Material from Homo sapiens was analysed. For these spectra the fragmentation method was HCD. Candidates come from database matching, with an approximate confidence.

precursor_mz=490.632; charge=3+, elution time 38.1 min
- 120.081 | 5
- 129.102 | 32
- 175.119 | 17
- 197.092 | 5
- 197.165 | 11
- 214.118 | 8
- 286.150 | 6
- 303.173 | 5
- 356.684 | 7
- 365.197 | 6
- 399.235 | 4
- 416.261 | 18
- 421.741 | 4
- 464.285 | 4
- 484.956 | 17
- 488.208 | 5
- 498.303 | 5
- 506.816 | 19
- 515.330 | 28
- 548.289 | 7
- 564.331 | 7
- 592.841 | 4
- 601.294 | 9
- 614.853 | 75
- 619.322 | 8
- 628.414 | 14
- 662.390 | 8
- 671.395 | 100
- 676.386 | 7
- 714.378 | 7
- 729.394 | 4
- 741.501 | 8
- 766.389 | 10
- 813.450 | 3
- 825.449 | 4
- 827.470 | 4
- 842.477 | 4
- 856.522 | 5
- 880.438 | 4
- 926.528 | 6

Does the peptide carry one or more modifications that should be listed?
The answer is no.

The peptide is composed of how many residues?
Length: 12 residues.

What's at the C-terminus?
Arginine, R.

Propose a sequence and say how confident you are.
* KLTDRDIIVLQR (confident)

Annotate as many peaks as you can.
175.12 [y1] | 286.15 [y2-NH3] | 356.68 [b6-NH3²⁺] | 365.20 [b6²⁺] | 399.24 [y3-NH3] | 416.26 [y3] | 421.74 [b7²⁺] | 484.96 [parent-NH3³⁺] | 488.21 [internal TDRD] | 498.30 [y4-NH3] | 506.82 [y8²⁺] | 515.33 [y4] | 564.33 [y9²⁺] | 614.85 [y10²⁺] | 628.41 [y5] | 662.39 [y11-H2O²⁺] | 671.40 [y11²⁺] | 729.39 [b6] | 741.50 [y6] | 825.45 [b7-NH3] | 842.48 [b7] | 856.52 [y7]

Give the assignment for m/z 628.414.
Assignment for m/z 628.414: y5, i.e. the last 5 residues (IVLQR), charge 1+.

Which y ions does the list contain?
y1, y3, y4, y5, y6, y7, y8, y9, y10 and y11.

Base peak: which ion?
m/z: 671.395 | Ion: y11²⁺ | Description: the last 11 residues (LTDRDIIVLQR), charge 2+